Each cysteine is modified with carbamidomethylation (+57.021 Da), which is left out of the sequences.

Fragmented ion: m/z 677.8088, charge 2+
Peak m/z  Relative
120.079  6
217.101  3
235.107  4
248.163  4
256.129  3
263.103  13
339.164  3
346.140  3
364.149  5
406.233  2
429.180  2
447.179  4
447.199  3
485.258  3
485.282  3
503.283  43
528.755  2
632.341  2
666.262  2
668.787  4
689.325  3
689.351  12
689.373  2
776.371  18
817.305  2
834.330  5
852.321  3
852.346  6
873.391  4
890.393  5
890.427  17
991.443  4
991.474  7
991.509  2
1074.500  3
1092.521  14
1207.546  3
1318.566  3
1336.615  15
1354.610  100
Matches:
#1 FDTTNSGEPGTTK, 0.99
Modifications: none
Monoisotopic mass: 1353.6048 Da
Explained intensity: 81%
Neutral mass: 1353.603 Da
Order not fixed by the main ion series: G7-E8, G10-T11, T12-K13
Peaks accounted for:
* 120.079 = imm F
* 235.107 = a2
* 248.163 = y2
* 256.129 = internal PGT
* 263.103 = b2
* 346.140 = b3-18
* 364.149 = b3
* 406.233 = y4
* 447.179 = b4-18
* 503.283 = y5
* 666.262 = b6
* 689.351 = y7
* 776.371 = y8
* 834.330 = b8-18
* 852.346 = b8
* 873.391 = y9-17
* 890.427 = y9
* 991.474 = y10
* 1074.500 = y11-18
* 1092.521 = y11
* 1207.546 = y12
* 1354.610 = precursor

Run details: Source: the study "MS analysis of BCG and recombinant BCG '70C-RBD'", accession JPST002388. The sample: organism: Mycobacterium bovis BCG; medium: Sauton medium; extract: SDS-PAGE gel band, in-gel trypsin digest. The sample was digested using trypsin. The peptides were measured on TripleTOF 5600.